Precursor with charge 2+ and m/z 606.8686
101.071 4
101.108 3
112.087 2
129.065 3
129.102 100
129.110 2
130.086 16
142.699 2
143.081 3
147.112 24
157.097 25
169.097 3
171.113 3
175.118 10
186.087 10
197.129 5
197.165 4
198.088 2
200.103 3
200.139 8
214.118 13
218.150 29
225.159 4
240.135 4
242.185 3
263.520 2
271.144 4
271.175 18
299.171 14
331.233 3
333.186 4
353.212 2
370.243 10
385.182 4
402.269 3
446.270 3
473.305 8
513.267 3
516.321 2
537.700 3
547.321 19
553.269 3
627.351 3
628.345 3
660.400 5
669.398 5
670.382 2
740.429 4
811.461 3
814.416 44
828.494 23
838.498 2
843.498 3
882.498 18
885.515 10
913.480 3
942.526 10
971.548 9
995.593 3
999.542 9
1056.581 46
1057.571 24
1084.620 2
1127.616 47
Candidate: KALQGELAALAK
Confidence: fairly high, 85%
Competing matches: KALGQELAALAK (very low, 15%)
PTMs: none | Monoisotopic mass: 1211.7238 Da | Precursor error: -0.9 ppm | Explained intensity: 35% | Cleavages seen: 8 of 11 | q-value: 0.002 | Termini: one end was not made by the enzyme | Residues the ladder does not order: L3-E6
Matched peaks (best match):
101.071 4 immonium Q
101.108 3 a1
112.087 2 n/a
129.065 3 n/a
129.102 100 y1-H2O
129.110 2 n/a
130.086 16 y1-NH3
142.699 2 n/a
143.081 3 n/a
147.112 24 y1
157.097 25 n/a
169.097 3 n/a
171.113 3 n/a
175.118 10 n/a
186.087 10 n/a
197.129 5 n/a
197.165 4 n/a
198.088 2 n/a
200.103 3 n/a
200.139 8 b2
214.118 13 n/a
218.150 29 y2
225.159 4 n/a
240.135 4 n/a
242.185 3 n/a
263.520 2 n/a
271.144 4 n/a
271.175 18 n/a
299.171 14 n/a
331.233 3 y3
333.186 4 n/a
353.212 2 n/a
370.243 10 n/a
385.182 4 n/a
402.269 3 y4
446.270 3 n/a
473.305 8 y5
513.267 3 n/a
516.321 2 n/a
537.700 3 n/a
547.321 19 n/a
553.269 3 n/a
627.351 3 b6
628.345 3 n/a
660.400 5 n/a
669.398 5 n/a
670.382 2 n/a
740.429 4 b7
811.461 3 b8
814.416 44 n/a
828.494 23 n/a
838.498 2 n/a
843.498 3 n/a
882.498 18 b9
885.515 10 n/a
913.480 3 n/a
942.526 10 n/a
971.548 9 n/a
995.593 3 b10
999.542 9 n/a
1056.581 46 n/a
1057.571 24 n/a
1084.620 2 y11
1127.616 47 n/a

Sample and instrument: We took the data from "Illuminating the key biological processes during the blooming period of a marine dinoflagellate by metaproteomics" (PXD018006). The sample material stems from Prorocentrum donghaiense. The protease here was trypsin. The instrument was Q Exactive HF, and the fragmentation method was HCD.